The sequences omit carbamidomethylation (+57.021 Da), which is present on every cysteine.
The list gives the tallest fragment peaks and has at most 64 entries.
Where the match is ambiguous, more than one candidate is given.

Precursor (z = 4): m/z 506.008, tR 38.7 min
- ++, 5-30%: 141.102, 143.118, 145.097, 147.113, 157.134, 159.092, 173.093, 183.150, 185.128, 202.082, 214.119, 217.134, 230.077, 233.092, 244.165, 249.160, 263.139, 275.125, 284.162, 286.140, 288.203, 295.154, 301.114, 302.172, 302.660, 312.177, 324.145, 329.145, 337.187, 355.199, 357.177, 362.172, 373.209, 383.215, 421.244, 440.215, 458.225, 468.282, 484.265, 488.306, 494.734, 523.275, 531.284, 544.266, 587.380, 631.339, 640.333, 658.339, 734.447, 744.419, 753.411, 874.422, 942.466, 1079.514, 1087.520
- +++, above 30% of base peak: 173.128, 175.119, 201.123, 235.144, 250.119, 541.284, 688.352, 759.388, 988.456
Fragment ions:
| m/z | ion |
|---|---|
| 175.119 | y1 |
| 312.177 | y2 |
| 383.215 | y3 |
| 484.265 | y4 |
| 541.284 | y5 |
| 688.352 | y6 |
| 759.388 | y7 |
| 874.422 | y8 |
| 988.456 | y9 |
| 494.734 | y9 2+ |
| 1087.520 | y10 |
| 544.266 | y10 2+ |
| 201.123 | b2 |
| 302.172 | b3 |
| 373.209 | b4 |
| 658.339 | b7 |
| 295.154 | y2-NH3 |
| 523.275 | y5-H2O |
| 284.162 | b3-H2O |
| 355.199 | b4-H2O |
| 468.282 | b5-H2O |
| 640.333 | b7-H2O |
| 753.411 | b8-H2O |
| 173.128 | a2 |
| 145.097 | TA-CO internal |
| 157.134 | AL-CO internal |
| 173.093 | TA internal |
| 185.128 | AL internal |
| 202.082 | ND-CO internal |
| 214.119 | VN internal |
| 230.077 | ND internal |
| 235.144 | YV-CO internal |
| 263.139 | YV internal |
| 286.140 | LGD internal |
| 301.114 | NDA internal |
| 329.145 | VND internal |
| 357.177 | ALGD internal |
Possible identities:
- SLTALGDIYVNDAFGTAHR (0.99)
Theoretical neutral mass: 2020.0014 Da
Intensity explained: 76%
Backbone bonds with an ion: 14 of 18
From protein: Phosphoglycerate kinase (EmuJ_001043100, A0A068YDR2)

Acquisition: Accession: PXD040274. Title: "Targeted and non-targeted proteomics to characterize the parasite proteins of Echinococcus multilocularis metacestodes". Organism: Echinococcus multilocularis. The sample: material: metacestode vesicle tissue; method: nanoLC C18, Q Exactive, data-dependent label-free. Digestion protease: trypsin. The method of fragmentation was HCD.